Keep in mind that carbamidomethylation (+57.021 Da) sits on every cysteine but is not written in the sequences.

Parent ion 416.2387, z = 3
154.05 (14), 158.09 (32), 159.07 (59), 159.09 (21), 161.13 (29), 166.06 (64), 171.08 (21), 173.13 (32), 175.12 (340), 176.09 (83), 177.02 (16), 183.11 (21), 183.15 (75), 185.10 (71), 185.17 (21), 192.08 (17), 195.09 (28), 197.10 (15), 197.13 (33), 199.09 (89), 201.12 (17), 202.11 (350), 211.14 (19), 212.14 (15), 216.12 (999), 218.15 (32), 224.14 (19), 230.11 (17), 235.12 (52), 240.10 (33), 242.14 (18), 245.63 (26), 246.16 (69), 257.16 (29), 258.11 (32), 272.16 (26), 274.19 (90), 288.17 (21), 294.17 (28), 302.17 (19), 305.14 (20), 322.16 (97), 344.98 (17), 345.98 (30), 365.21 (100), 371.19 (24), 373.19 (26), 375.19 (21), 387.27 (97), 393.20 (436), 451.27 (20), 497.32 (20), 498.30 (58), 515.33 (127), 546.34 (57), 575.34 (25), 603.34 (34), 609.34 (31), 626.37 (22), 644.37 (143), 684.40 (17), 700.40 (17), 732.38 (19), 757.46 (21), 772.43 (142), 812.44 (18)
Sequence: (fo)-RHAPLEQLVR
Estimated confidence: 85%
Alternative assignments: something else 15%
Modified residues: formylation on the N-terminus; Molecular formula: C54H91N19O15; Monoisotopic mass: 1245.6942 Da; Precursor mass error: +0.1 ppm; Matched intensity: 41%; Backbone bonds with an ion: 9 of 9; Precursor neutral mass: 1245.694 Da
Matched peaks:
y1: 175.12
y2: 274.19
y3: 387.27
y4: 515.33
y5: 644.37
y6: 757.46
b1: 185.10
b2: 322.16
b3: 393.20
b3²⁺: 197.10
b4²⁺: 245.63
b5: 603.34
b5²⁺: 302.17
b6: 732.38
y1-NH3: 158.09
y2-NH3: 257.16
y4-H2O: 497.32
y4-NH3: 498.30
y5-H2O: 626.37
b2-NH3: 305.14
b3-H2O: 375.19
a2: 294.17
a3: 365.21
a5: 575.34
int LEQ: 371.19

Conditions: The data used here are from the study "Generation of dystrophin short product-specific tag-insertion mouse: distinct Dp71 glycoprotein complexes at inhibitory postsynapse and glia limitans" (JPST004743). The material is from Mus musculus. enzyme=trypsin. Acquisition: HCD on Q Exactive.